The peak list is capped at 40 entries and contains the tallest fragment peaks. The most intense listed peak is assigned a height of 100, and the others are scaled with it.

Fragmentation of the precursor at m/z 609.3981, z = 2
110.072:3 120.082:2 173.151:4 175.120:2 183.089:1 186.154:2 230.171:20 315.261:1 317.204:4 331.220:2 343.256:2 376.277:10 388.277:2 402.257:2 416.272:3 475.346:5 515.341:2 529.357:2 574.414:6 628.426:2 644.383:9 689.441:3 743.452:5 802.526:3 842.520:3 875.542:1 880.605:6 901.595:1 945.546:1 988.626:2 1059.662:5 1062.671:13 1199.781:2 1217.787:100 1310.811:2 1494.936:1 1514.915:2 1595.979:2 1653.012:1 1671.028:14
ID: [+229.1629]-SVLDVVK[+229.1629]
Confidence: firm, 99%
Also possible: -
Formula: C50[13C]8H102N10[15N]2O15
Monoisotopic mass: 1216.7797 Da
Backbone bonds with an ion: 6 of 6
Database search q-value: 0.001
Source protein: ABC-type transporter, periplasmic component: HAAT family (livK2, Q0K7B6)
Position in protein: 393-399
Observed mass: 1216.782 Da
Labelled peaks: [(230.171, "intact tag"), (317.204, "b1"), (376.277, "y1"), (388.277, "a2"), (416.272, "b2"), (475.346, "y2"), (529.357, "b3"), (574.414, "y3"), (644.383, "b4"), (689.441, "y4"), (743.452, "b5"), (802.526, "y5"), (842.520, "b6"), (901.595, "y6"), (1217.787, "p")]

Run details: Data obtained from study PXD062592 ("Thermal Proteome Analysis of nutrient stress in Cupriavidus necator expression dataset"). In terms of species, the sample is from Cupriavidus necator H16. Sample conditions: strain: H16; material: cells. Digest: trypsin. Source instrument: Q Exactive. Processing: isotope clusters collapsed and converted to charge 1; other peaks left as measured.